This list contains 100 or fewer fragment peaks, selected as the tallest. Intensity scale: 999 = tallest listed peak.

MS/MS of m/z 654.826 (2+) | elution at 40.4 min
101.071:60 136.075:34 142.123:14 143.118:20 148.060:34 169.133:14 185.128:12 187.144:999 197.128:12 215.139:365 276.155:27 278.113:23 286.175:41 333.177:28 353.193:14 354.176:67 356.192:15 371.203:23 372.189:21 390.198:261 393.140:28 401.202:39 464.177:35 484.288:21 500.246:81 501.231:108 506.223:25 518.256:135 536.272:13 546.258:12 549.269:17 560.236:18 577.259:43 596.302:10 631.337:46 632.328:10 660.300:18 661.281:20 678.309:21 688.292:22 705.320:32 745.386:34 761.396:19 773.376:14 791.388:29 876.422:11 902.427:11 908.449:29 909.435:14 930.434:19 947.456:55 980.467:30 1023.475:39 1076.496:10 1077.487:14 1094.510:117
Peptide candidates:
* TLADYNIQK[+114.0429]E [near certain, 99%]
Modified residues: a diglycine remnant of ubiquitin on K9 | Formula: C56H89N15O21 | Monoisotopic mass: 1307.6357 Da | Matched intensity: 85% | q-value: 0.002 | Specificity: one end was not made by the enzyme
Interpreted peaks: 187.144 (a2); 215.139 (b2); 390.198 (y2); 518.256 (y3); 1094.510 (y8); 501.231 (y3-NH3); 500.246 (y3-H2O); 101.071 (Imm-Q); 631.337 (y4); 286.175 (b3); 401.202 (b4); 1023.475 (y7); 464.177 (internal ADYN); 136.075 (Imm-Y); 148.060 (y1); 745.386 (y5); 908.449 (y6); 791.388 (b7); 393.140 (internal DYN); 506.223 (internal DYNI); 278.113 (internal YN); 371.203 (internal QK[+114.0429]); 484.288 (internal IQK[+114.0429]); 678.309 (b6); 372.189 (y2-H2O); 661.281 (b6-NH3); 660.300 (b6-H2O); 356.192 (internal NIQ); 1077.487 (y8-NH3); 773.376 (b7-H2O); 546.258 (b5-H2O); 197.128 (b2-H2O); 185.128 (internal LA); 902.427 (b8-NH3); 1076.496 (y8-H2O)

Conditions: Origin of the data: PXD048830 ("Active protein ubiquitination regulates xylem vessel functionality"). Source organism: Arabidopsis thaliana. Sample details: material: seedling; treatment: dexamethasone (DEX); dose: 10 uM; time: 6 h; medium: Murashige and Skoog medium; extract: ubiquitin remnant (K-ε-GG) peptide immunoprecipitation. Proteins were cut into peptides with trypsin. The peptide ions were fragmented by HCD; the mass spectrometer was Q Exactive Plus.